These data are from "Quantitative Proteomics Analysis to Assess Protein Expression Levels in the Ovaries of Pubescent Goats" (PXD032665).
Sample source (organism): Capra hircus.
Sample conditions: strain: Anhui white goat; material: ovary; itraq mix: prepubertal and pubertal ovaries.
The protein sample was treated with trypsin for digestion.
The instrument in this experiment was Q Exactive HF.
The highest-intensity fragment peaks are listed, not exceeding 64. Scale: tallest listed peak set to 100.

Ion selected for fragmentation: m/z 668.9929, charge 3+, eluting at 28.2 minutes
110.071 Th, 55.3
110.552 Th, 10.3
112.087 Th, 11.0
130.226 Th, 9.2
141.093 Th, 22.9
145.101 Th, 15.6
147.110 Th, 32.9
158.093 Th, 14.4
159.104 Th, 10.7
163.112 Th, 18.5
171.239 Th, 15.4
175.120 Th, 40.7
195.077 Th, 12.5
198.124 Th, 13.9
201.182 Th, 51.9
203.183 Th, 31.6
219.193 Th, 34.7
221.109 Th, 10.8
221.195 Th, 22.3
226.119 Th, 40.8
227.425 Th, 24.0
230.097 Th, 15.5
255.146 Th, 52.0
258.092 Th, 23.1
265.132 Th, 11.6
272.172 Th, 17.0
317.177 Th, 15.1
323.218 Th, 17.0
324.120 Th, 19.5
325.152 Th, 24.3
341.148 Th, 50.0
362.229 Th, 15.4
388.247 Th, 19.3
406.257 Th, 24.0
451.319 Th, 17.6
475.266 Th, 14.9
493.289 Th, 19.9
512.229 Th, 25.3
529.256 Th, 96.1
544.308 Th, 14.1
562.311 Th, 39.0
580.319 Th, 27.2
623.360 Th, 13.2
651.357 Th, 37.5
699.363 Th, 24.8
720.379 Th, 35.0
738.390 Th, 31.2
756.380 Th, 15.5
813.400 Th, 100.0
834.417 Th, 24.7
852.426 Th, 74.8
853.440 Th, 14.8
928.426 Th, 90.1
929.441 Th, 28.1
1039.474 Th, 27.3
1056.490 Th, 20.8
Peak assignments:
- 175.120: y1
- 272.172: y2
- 529.256: y4
- 265.132: y4 2+
- 699.363: y6
- 756.380: y7
- 813.400: y8
- 928.426: y9
- 1056.490: y10
- 406.257: b1
- 493.289: b2
- 580.319: b3
- 651.357: b4
- 738.390: b5
- 852.426: b6
- 158.093: y1-NH3
- 255.146: y2-NH3
- 512.229: y4-NH3
- 1039.474: y10-NH3
- 562.311: b3-H2O
- 720.379: b5-H2O
- 834.417: b6-H2O
- 623.360: a4
- 198.124: PQ-CO internal
- 226.119: PQ internal
- 230.097: PC[Carbamidomethyl]-CO internal
- 258.092: PC[Carbamidomethyl] internal
- 112.087: imm. R-NH3
Match: [iTRAQ8plex]-TSSASNPQDGGGLPC[Carbamidomethyl]PR
Posterior probability: 99%
Modified residues: an iTRAQ 8-plex tag on the N-terminus and carbamidomethylation on C15 | Molecular formula: C74[13C]7H133N26[15N]O30S | Precursor mass error: -3.4 ppm | Matched intensity: 61% | Backbone bonds with an ion: 14 of 16 | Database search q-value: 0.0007 | Stretches of unproven order: G12-L13, P14-C15